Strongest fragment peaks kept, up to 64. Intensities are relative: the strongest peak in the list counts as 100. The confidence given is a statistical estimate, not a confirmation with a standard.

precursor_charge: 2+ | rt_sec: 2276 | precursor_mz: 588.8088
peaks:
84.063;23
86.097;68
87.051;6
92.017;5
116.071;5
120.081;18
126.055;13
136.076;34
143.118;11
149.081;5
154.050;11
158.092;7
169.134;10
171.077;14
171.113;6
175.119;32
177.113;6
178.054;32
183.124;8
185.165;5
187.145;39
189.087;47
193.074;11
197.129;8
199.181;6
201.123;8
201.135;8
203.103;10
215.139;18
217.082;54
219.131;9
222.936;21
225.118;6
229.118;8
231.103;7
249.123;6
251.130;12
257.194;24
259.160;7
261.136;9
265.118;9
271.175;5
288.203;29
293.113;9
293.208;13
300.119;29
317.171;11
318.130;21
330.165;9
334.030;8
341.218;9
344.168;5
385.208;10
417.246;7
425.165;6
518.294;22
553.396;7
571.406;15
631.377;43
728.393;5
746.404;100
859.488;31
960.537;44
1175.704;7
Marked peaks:
175.119,y1+ +R
288.203,y2+ +L
417.246,y3+ +E
518.294,y4+ +T
631.377,y5+ +L
746.404,y6+ +D
859.488,y7+ +I
960.537,y8+ +T
217.082,b2+ +SE
318.130,b3+ +T
158.092,y1-NH3+
271.175,y2-NH3+
728.393,y6-H2O+
300.119,b3-H2O+
189.087,a2+
187.145,TI-CO internal
197.129,TI-H2O internal
201.123,ID-CO internal
215.139,TI internal
229.118,ID internal
330.165,TID internal
86.097,immonium L/I
Best match: SETIDLTELR
Probability correct: 99%
Mass error: -0.3 ppm
Bonds covered: 8 of 9
Source protein: DNA-directed RNA polymerase subunit beta (LOC112282767, A0A2K1KJQ6)
Neutral mass: 1175.603 Da
Order taken from the database: S1-E2

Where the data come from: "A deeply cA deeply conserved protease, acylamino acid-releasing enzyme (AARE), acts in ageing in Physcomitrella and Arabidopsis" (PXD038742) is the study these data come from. The sample: organism: Physcomitrella patens. The proteins had been digested by trypsin. Analysis was carried out on Q Exactive.